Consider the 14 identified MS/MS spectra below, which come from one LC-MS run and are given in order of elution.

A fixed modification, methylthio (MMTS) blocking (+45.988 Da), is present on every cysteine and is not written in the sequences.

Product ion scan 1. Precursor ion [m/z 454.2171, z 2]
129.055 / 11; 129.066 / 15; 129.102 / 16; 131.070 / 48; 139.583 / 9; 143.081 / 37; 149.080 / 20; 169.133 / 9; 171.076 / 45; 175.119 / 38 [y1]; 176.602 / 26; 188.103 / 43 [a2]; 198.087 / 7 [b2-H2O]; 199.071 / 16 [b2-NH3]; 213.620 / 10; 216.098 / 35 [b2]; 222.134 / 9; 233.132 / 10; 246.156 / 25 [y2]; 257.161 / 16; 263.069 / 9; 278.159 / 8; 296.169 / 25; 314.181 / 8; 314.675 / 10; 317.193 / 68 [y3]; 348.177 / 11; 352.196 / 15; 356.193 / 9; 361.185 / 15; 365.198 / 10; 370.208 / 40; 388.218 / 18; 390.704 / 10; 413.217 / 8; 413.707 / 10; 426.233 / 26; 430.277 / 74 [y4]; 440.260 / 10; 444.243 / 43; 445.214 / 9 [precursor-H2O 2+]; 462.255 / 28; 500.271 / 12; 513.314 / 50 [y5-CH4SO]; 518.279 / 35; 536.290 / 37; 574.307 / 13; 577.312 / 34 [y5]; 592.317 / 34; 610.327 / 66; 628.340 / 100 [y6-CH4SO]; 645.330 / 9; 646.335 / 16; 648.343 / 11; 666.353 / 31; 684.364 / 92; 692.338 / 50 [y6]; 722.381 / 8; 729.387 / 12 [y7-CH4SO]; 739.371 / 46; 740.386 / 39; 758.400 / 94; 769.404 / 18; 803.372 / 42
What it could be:
- NTDM[Oxidation]LAAR (0.99)

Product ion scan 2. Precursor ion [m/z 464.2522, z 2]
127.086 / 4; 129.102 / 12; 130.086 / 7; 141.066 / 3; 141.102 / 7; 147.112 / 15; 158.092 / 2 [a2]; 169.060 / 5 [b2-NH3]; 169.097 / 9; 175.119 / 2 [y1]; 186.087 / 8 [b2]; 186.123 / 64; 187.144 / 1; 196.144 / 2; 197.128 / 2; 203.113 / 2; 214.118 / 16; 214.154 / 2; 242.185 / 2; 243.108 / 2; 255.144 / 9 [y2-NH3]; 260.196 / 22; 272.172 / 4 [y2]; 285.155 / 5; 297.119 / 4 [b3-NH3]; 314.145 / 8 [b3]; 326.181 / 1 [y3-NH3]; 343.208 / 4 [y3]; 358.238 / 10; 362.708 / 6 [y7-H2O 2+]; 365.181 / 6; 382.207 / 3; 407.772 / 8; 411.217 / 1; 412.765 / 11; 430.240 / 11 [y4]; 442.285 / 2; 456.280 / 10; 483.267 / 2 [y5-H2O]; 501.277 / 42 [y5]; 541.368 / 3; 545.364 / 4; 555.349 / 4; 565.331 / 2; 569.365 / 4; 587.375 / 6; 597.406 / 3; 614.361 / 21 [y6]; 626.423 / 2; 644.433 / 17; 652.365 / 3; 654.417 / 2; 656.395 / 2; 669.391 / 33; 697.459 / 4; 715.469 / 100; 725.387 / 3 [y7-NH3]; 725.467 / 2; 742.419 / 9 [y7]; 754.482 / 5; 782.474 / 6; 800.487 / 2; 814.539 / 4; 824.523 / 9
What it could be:
- ANQIASAPR (0.99)

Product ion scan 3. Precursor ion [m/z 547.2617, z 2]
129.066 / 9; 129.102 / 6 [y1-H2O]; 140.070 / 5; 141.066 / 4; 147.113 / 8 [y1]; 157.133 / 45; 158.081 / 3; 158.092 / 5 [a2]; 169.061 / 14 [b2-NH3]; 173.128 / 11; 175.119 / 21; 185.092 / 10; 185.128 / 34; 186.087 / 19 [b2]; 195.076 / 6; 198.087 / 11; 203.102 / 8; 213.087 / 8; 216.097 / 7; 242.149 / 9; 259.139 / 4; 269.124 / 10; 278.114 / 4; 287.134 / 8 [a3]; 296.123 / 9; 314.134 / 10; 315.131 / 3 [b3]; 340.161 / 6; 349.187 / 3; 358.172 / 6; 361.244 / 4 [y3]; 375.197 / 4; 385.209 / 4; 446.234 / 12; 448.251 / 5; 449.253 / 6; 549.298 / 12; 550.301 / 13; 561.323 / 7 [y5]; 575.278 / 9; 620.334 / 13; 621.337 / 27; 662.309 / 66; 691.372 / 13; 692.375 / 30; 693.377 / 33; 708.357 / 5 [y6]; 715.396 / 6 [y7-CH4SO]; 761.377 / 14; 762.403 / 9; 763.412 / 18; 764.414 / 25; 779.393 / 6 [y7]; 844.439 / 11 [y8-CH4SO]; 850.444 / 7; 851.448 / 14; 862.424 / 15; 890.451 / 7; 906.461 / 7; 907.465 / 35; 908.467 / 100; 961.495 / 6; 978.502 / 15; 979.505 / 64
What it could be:
- GQEAM[Oxidation]AETLK (0.90)
- ETTVSEAAER via the M+1 peak (0.05)
Probably mixed in: IAGSAAATATTR/2 at m/z 545.79, with y1 175.119, b2 185.128, b3 242.149, y4 448.251, y5 549.298, y6 620.334, y7 691.372, y10 906.461

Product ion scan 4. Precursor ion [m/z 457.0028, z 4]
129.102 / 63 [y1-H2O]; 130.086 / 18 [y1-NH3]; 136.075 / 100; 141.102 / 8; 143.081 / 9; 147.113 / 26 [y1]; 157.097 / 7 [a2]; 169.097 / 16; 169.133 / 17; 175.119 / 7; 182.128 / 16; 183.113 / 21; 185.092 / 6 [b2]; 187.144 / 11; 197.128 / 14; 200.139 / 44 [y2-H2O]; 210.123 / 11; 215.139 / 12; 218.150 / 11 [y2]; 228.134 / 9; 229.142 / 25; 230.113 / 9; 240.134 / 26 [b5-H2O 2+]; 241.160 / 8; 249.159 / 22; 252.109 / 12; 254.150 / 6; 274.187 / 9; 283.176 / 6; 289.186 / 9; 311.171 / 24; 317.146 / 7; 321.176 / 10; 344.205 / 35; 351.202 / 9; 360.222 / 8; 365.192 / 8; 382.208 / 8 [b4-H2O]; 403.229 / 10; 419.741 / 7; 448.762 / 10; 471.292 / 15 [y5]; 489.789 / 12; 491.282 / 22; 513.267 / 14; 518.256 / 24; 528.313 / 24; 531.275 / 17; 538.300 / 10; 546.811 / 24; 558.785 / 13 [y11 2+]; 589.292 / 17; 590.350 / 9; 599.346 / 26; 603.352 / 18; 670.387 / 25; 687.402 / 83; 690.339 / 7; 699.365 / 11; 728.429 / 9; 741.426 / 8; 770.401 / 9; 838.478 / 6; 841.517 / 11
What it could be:
- SPSKPVLGTESDRVPGAK (0.90)
Probably mixed in: LTTQSPAAAAPAAAK/3 at m/z 456.92, with b2 215.139, y3 289.186, y4 360.222, y6 528.313, b5 531.275, y7 599.346, y8 670.387, b7 699.365, y9 741.426, b8 770.401, y10 838.478

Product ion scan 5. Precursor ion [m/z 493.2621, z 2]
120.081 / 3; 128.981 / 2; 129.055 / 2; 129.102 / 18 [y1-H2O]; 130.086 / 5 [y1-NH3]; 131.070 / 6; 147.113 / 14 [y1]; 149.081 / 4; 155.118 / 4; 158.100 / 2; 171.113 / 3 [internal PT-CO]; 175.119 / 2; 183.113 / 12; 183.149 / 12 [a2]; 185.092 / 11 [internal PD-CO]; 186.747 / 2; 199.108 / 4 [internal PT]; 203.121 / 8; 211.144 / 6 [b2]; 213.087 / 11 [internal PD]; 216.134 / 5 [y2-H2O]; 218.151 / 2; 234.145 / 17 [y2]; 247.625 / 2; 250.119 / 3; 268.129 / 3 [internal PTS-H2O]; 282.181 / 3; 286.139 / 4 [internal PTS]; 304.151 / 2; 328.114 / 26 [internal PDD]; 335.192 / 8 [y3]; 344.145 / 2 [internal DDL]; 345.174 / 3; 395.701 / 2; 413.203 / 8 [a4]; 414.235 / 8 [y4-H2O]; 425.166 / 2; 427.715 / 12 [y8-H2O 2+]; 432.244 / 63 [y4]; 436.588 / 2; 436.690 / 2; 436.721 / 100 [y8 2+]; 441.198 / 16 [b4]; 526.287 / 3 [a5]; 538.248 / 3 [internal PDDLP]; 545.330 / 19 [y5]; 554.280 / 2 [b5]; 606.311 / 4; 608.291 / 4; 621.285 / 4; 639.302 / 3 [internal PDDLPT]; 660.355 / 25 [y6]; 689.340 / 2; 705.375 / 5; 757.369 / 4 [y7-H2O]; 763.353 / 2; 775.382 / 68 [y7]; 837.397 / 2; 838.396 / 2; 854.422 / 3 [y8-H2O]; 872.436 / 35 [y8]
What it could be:
- LPDDLPTSK (0.99)

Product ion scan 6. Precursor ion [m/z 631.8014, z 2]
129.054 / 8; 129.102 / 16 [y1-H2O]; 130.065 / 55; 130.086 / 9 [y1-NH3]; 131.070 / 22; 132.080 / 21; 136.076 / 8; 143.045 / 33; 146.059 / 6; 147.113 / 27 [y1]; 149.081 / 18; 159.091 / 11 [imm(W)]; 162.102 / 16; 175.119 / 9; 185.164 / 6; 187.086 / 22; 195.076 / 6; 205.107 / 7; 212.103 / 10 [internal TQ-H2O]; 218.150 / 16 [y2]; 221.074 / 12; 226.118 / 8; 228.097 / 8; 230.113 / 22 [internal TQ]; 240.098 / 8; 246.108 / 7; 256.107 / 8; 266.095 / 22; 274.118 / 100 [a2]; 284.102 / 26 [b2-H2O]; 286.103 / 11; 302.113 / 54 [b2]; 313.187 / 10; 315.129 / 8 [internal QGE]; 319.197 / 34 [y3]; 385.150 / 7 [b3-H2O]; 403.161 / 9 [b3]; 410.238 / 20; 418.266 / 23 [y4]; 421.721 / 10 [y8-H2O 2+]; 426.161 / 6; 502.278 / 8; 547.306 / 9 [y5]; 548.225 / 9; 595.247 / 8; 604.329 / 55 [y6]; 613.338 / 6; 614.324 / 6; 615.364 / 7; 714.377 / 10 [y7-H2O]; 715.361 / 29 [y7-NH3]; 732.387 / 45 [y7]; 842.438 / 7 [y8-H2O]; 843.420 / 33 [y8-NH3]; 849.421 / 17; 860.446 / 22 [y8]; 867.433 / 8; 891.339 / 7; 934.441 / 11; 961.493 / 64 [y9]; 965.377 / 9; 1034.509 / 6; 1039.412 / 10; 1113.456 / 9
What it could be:
- DWTQQGEVTAK (0.99)

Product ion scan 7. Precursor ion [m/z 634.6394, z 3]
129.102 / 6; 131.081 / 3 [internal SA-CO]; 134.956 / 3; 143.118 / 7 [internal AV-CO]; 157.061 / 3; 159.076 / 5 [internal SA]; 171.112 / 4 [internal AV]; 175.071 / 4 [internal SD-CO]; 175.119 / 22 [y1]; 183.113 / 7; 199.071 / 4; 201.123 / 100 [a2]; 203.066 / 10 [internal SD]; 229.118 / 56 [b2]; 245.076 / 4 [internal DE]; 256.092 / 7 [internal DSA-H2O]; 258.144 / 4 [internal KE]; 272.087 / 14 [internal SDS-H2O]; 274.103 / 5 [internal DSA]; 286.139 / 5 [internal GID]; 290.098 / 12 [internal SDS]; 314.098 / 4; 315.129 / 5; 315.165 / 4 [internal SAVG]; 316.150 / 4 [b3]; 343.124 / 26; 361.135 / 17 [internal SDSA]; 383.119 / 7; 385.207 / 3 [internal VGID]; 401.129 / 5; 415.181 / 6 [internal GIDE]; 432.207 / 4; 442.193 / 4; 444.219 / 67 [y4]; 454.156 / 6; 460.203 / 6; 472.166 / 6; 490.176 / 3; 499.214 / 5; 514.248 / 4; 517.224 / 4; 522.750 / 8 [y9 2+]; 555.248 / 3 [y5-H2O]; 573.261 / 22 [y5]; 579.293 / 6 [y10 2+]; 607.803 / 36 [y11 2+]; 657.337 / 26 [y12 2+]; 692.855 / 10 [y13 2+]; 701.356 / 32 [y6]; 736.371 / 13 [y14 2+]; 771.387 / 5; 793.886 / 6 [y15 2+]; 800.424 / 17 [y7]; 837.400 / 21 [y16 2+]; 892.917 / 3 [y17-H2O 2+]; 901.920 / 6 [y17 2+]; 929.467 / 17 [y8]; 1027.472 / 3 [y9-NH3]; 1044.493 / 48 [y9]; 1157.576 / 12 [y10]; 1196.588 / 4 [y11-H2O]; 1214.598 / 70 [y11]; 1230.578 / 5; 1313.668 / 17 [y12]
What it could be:
- VESDSAVGIDEVKEPGDR (0.99)

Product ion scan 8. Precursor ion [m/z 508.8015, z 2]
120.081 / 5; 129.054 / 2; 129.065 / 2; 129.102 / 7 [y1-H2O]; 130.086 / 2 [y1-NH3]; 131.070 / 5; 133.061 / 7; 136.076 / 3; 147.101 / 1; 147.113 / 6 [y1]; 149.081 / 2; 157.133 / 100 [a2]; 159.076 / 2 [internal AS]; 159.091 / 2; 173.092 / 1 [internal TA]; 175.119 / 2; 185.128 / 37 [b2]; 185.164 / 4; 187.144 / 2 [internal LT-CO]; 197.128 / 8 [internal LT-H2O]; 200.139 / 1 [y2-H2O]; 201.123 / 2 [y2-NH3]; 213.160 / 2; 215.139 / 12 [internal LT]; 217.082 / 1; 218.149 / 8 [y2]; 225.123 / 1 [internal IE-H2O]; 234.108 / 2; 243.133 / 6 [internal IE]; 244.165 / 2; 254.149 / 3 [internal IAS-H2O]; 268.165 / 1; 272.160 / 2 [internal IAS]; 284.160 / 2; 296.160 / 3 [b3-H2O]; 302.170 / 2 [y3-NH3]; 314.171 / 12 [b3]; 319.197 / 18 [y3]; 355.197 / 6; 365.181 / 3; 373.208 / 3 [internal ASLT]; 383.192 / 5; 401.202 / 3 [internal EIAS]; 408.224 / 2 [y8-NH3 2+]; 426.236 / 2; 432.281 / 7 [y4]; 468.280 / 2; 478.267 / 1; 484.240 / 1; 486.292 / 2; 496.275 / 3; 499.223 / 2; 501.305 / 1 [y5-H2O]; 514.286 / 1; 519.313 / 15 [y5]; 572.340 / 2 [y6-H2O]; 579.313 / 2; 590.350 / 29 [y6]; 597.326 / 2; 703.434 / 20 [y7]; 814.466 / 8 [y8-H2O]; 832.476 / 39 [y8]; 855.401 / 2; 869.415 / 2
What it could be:
- AIEIASLTAK (0.99)

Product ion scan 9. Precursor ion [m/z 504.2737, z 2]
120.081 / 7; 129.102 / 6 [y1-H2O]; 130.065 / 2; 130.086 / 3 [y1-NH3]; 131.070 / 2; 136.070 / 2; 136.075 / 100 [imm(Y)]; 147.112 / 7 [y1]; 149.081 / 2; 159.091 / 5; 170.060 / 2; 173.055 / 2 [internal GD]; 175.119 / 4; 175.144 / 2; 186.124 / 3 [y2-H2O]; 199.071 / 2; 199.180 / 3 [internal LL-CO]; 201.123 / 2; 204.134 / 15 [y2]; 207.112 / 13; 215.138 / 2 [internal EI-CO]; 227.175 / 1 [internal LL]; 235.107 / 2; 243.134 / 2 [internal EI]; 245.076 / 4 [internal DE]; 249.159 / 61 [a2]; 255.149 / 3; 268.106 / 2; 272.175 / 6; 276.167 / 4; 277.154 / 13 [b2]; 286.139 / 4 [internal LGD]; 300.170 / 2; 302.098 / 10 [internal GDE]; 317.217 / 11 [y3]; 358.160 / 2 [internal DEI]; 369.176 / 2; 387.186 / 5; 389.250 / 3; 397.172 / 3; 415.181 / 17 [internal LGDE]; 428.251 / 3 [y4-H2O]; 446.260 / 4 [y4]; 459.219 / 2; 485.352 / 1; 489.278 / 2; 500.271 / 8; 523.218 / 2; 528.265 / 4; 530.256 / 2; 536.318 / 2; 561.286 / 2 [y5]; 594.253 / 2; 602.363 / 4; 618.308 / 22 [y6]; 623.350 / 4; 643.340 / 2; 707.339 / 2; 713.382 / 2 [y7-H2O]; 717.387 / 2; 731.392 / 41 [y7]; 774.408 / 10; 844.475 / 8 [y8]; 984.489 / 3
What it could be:
- YLLGDEIGK (0.99)

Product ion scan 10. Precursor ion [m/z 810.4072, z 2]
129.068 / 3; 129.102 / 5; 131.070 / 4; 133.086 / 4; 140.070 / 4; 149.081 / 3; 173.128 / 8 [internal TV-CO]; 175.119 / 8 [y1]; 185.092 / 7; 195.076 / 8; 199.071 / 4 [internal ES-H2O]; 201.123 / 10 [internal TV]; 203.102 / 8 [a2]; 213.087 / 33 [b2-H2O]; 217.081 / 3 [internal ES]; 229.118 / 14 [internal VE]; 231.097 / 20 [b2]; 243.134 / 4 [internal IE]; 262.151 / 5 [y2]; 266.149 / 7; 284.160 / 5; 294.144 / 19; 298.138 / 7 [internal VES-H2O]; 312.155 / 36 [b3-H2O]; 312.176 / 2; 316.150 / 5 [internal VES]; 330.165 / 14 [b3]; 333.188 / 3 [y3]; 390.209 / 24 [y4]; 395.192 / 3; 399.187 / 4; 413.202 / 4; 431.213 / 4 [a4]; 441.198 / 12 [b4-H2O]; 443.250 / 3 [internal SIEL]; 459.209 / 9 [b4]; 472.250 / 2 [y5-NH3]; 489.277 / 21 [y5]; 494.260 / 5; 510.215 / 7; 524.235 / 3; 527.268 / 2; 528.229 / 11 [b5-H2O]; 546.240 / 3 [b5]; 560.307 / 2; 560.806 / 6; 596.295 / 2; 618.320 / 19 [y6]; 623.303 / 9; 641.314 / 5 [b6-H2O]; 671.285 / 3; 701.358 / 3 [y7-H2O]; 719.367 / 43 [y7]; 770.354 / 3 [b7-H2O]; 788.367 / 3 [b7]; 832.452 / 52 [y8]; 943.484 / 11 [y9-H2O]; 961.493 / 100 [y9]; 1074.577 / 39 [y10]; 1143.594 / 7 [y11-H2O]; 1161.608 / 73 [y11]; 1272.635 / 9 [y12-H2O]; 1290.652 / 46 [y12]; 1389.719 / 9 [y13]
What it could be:
- ETVESIELTEVGASR (0.99)

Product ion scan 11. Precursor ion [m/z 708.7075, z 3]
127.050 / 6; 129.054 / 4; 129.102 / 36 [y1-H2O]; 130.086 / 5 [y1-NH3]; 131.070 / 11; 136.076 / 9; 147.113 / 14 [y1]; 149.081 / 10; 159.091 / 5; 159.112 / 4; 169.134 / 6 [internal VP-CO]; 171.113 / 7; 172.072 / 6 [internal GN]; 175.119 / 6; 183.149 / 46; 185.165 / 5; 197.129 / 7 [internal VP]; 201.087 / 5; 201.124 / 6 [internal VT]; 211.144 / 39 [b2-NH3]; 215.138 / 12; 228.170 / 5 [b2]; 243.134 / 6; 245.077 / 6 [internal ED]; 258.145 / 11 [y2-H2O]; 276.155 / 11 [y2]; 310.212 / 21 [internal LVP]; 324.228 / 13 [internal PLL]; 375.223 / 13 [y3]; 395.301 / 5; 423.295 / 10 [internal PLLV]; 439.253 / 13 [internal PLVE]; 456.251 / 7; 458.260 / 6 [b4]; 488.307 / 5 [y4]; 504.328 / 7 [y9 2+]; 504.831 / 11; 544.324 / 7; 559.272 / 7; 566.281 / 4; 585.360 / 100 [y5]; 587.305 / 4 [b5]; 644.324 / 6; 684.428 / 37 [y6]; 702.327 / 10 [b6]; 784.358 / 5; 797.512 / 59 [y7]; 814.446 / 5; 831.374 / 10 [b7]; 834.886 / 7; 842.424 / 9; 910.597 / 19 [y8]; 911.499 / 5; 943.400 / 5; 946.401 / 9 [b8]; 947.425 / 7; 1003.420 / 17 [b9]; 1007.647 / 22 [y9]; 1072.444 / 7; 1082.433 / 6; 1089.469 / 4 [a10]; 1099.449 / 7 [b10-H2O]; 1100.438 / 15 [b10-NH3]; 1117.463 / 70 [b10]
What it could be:
- KVTEEDEDGNPLLVPLVEK (0.99)

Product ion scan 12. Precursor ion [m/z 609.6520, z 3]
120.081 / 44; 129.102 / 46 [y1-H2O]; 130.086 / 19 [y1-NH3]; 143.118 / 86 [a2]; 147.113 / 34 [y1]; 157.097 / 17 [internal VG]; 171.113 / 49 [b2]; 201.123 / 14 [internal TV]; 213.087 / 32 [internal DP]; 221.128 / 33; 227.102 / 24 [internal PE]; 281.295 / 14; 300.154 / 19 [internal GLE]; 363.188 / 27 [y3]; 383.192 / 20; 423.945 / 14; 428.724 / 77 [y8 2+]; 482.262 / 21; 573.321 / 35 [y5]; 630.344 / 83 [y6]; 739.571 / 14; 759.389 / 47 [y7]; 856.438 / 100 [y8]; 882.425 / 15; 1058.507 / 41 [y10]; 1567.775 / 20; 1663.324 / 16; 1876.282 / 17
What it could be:
- GLVGLETVSDPEGPLSEK (0.90)

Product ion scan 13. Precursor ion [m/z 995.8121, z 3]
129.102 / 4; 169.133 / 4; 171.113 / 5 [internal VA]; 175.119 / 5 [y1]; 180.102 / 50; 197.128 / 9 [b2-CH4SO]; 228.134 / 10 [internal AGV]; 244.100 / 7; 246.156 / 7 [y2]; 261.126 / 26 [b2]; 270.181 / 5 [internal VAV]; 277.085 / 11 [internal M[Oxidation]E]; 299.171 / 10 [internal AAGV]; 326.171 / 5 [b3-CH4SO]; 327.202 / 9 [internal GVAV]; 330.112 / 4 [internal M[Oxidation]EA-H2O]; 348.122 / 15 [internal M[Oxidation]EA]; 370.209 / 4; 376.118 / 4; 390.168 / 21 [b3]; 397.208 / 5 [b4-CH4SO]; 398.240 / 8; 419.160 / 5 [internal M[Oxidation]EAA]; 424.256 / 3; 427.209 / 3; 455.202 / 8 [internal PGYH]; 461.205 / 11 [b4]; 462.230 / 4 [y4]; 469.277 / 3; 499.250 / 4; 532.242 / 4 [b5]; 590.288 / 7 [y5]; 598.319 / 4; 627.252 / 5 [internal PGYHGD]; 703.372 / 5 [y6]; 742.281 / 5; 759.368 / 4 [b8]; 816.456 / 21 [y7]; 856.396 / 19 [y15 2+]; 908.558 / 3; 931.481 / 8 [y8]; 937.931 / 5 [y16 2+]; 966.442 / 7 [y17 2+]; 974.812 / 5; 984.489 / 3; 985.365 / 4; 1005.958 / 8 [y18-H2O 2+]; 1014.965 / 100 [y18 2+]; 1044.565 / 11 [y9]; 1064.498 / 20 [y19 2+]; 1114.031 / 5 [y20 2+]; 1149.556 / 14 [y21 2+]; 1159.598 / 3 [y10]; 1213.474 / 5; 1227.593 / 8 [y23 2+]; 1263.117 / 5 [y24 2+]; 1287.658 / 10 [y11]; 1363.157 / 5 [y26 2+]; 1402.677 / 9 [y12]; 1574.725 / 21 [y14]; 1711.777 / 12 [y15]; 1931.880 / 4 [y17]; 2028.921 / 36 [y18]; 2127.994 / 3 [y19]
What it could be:
- LM[Oxidation]EAAGVAVVPGYHGDDQDIDLLQSEAR (0.99)

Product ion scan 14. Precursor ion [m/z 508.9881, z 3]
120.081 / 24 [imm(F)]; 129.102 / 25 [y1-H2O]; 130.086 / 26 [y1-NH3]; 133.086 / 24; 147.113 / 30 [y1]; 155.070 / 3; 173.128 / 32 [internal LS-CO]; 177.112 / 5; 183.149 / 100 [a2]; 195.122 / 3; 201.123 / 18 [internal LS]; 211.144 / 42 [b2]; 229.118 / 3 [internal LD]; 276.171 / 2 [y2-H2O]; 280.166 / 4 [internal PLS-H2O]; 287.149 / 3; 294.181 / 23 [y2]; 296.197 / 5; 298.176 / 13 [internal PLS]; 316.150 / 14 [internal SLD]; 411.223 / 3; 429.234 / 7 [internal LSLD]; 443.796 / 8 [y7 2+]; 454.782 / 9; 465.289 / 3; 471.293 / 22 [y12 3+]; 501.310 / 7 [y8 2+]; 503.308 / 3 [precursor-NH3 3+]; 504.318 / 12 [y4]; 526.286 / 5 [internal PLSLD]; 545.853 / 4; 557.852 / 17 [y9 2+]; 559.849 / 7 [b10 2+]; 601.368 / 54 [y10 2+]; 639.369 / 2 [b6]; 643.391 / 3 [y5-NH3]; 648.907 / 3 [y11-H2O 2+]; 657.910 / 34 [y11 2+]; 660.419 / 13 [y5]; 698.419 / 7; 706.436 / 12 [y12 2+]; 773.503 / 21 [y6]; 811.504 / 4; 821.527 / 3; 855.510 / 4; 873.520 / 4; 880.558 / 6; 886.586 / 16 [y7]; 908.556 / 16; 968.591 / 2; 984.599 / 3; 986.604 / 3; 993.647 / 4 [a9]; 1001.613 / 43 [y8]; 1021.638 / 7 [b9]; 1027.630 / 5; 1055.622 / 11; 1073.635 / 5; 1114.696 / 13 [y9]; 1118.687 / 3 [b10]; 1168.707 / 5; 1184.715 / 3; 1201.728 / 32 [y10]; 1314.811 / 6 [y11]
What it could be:
- LPLSLDLLRPIFK (0.99)

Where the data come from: The biological material was derived from Marchantia polymorpha. Proteins were digested with trypsin. MS instrument: Orbitrap Exploris 480 | fragmentation: HCD.